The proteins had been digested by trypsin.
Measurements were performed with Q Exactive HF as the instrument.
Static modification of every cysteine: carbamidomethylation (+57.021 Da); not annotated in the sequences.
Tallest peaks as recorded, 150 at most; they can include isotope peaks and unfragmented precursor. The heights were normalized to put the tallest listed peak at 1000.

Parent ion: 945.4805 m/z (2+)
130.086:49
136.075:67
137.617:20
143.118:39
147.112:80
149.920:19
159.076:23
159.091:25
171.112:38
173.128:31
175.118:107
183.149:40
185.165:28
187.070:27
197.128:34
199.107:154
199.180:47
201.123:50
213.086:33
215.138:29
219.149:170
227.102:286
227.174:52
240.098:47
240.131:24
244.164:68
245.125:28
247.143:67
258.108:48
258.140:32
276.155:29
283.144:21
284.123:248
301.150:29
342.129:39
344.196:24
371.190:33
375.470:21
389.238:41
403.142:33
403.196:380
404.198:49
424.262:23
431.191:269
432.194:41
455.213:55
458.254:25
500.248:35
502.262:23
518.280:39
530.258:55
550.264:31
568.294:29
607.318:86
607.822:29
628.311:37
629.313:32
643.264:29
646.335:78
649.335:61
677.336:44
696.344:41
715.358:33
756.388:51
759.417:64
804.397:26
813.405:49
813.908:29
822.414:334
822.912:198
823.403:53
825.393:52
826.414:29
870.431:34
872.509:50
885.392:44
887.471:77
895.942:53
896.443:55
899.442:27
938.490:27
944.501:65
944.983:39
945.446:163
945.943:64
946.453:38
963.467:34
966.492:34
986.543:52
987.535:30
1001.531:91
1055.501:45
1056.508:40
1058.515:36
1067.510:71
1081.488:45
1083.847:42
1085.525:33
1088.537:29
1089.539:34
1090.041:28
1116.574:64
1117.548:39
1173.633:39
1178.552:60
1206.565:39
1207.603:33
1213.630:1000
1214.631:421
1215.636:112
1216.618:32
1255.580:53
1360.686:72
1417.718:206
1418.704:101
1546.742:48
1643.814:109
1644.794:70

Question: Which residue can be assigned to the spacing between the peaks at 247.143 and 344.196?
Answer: A residue mass of 97.053, that of proline (P), matches the observed gap of 97.053.

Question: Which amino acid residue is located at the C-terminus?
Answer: It is lysine (K).

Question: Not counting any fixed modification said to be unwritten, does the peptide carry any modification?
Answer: No, none.

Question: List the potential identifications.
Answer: VFPEGFPDELIQELEK (very strong)

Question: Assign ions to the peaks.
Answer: 147.11 [y1]; 276.16 [y2]; 389.24 [y3]; 518.28 [y4]; 646.34 [y5]; 759.42 [y6]; 872.51 [y7]; 1116.57 [y9]; 1213.63 [y10]; 607.32 [y10(2+)]; 1360.69 [y11]; 1417.72 [y12]; 1546.74 [y13]; 1643.81 [y14]; 822.41 [y14(2+)]; 895.94 [y15(2+)]; 247.14 [b2]; 344.20 [b3]; 530.26 [b5]; 130.09 [y1-17]; 258.14 [y2-18]; 813.41 [y14-18(2+)]; 219.15 [a2]; 502.26 [a5]; 284.12 [int(PEG)]; 342.13 [int(PDE)]; 371.19 [int(IQE)]; 431.19 [int(FPEG)]; 455.21 [int(PDEL)]; 568.29 [int(PDELI)]; 432.19 [int(FPEG) iso1]; 607.82 [y10(2+) iso1]; 813.91 [y14-18(2+) iso1]; 822.91 [y14(2+) iso1]; 896.44 [y15(2+) iso1]; 1214.63 [y10 iso1]; 1215.64 [y10 iso2]

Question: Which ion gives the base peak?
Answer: The peak at m/z 1213.630 belongs to y10, i.e. the last 10 residues (PDELIQELEK), charge 1+.